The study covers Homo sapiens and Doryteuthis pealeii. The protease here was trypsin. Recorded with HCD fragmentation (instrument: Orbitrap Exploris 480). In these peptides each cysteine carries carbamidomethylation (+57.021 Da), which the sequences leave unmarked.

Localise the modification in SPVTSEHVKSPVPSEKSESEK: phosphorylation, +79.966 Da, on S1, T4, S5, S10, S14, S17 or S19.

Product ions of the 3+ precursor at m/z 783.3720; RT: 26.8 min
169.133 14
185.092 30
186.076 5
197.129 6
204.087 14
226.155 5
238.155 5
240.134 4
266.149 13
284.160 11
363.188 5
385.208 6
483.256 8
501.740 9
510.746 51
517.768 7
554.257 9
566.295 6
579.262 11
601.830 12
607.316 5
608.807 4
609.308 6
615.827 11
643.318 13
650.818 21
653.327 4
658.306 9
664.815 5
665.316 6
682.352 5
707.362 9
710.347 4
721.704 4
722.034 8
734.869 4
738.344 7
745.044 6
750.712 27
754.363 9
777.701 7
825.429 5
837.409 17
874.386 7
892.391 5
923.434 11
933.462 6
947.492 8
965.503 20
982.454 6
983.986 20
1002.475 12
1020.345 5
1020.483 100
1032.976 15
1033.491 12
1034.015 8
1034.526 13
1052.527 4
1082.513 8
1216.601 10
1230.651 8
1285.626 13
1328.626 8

The residue carrying it is S10: SPVTSEHVKS(+79.97)PVPSEKSESEK. A modification at S10 accounts for y9++ at 510.746, y8+ at 923.434 and y9+ at 1020.483, whereas one at S14 does not. The signal assigned to b9++ at 483.256, b8+ at 837.409 and b9+ at 965.503 is compatible with S10 and not with S5. It is S10, and not T4, that fits b9++ at 483.256, b8+ at 837.409 and b9+ at 965.503.

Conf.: 99%
Peak labels: 169.13 = int(PV-CO), 185.09 = b2+, 197.13 = int(PV), 266.15 = b3-H2O+, 284.16 = b3+, 363.19 = y3+, 385.21 = b4+, 483.26 = b9++, 501.74 = y9-H2O++, 510.75 = y9++, 517.77 = b10-H3PO4++, 566.30 = b11-H3PO4++, 579.26 = y5+, 608.81 = y11++, 609.31 = y11++ isotope, 615.83 = b12-H3PO4++, 643.32 = y12-H3PO4++, 658.31 = int(PSEKSE), 664.82 = b12++, 665.32 = b12++ isotope, 707.36 = y6+, 710.35 = a7+, 738.34 = b7+, 750.71 = precursor-H3PO4+++, 754.36 = y20+++, 777.70 = precursor-NH3+++, 825.43 = y15-H3PO4++, 837.41 = b8+, 923.43 = y8+, 933.46 = y17-H3PO4++, 947.49 = b9-H2O+, 965.50 = b9+, 982.45 = y17++, 983.99 = y18-H3PO4++, 1002.48 = y9-H2O+, 1020.48 = y9+, 1032.98 = y18++, 1034.53 = b10-H3PO4+, 1082.51 = y19++, 1216.60 = y11+, 1230.65 = b12-H3PO4+, 1285.63 = y12-H3PO4+, 1328.63 = b12+